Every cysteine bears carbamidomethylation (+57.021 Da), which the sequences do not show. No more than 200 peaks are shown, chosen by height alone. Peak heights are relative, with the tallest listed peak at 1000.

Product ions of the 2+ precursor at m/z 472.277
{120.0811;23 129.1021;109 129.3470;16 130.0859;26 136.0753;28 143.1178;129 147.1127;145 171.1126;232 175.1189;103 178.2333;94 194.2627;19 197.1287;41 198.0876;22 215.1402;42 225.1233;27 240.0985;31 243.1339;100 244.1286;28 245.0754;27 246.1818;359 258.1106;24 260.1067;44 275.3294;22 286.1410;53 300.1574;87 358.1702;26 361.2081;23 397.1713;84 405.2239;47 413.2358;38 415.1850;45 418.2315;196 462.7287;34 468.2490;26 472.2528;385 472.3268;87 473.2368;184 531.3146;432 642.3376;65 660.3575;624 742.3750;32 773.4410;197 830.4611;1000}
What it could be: {"LGIELGDVK": "99%"}
Modified residues: none
Formula: C42H74N10O14
Monoisotopic mass: 942.5386 Da
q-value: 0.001
Taxon: Trichoplusia ni
Labelled peaks: 147.1127 -> y1+, 246.1818 -> y2+, 361.2081 -> y3+, 418.2315 -> y4+, 531.3146 -> y5+, 660.3575 -> y6+, 773.4410 -> y7+, 830.4611 -> y8+, 171.1126 -> b2+, 413.2358 -> b4+, 129.1021 -> y1-H2O+, 130.0859 -> y1-NH3+, 143.1178 -> a2+, 215.1402 -> int(IE-CO), 225.1233 -> int(IE-H2O), 243.1339 -> int(IE), 286.1410 -> int(LGD), 300.1574 -> int(GIE), 415.1850 -> int(ELGD)

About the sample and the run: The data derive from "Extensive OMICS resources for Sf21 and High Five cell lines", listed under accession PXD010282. Species in the dataset: Spodoptera frugiperda and Trichoplusia ni. Recorded for this sample: strain: High Five; material: cells; extract: tryptic peptides, high pH reversed-phase prefractionated; method: MaxQuant Andromeda peak list, HCD FTMS. Digestion protease: trypsin. Multiply charged fragments may be listed at their singly charged m/z, since the data were charge-deconvoluted.